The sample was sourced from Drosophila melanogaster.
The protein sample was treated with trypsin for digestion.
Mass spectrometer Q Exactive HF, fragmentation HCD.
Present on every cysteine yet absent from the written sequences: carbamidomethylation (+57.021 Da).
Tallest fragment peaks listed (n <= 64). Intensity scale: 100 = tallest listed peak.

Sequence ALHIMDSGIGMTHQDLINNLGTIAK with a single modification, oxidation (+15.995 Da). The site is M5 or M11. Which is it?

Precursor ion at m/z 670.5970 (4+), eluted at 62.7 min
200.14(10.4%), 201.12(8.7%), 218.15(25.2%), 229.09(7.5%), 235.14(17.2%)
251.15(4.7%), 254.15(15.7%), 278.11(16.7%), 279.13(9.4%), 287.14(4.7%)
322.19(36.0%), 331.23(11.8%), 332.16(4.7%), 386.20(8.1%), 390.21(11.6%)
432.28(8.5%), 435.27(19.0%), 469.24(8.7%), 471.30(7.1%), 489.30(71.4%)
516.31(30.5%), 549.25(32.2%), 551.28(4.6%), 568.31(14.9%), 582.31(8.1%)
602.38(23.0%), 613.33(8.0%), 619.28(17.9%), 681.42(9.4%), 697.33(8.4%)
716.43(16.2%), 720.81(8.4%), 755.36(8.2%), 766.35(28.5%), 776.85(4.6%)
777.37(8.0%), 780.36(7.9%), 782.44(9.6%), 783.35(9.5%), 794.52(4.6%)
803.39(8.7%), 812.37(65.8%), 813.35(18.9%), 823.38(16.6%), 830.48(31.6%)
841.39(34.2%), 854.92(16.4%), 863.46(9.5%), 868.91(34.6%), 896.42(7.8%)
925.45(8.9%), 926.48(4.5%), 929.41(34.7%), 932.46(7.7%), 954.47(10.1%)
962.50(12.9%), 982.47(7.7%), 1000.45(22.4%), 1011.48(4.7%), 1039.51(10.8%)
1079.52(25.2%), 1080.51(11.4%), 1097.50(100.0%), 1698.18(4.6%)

The position is M5, as in ALHIM(ox)DSGIGMTHQDLINNLGTIAK. On the basis of b(8) at 841.39, y(16)++ at 863.46 and b(9) at 954.47, the site that fits is M5, not M11.

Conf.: 99%
Interpreted peaks:
- 200.14: y(2)-H2O
- 201.12: y(2)-NH3
- 218.15: y(2)
- 229.09: internal NN
- 251.15: internal LH
- 322.19: b(3)
- 331.23: y(3)
- 386.20: internal NLGT
- 432.28: y(4)
- 435.27: b(4)
- 471.30: y(5)-H2O
- 489.30: y(5)
- 582.31: b(5)
- 602.38: y(6)
- 697.33: b(6)
- 716.43: y(7)
- 766.35: b(7)-H2O
- 812.37: b(15)++
- 823.38: b(8)-H2O
- 830.48: y(8)
- 841.39: b(8)
- 863.46: y(16)++
- 868.91: b(16)++
- 925.45: b(17)++
- 926.48: a(9)
- 954.47: b(9)
- 982.47: b(18)++
- 1011.48: b(10)
- 1039.51: b(19)++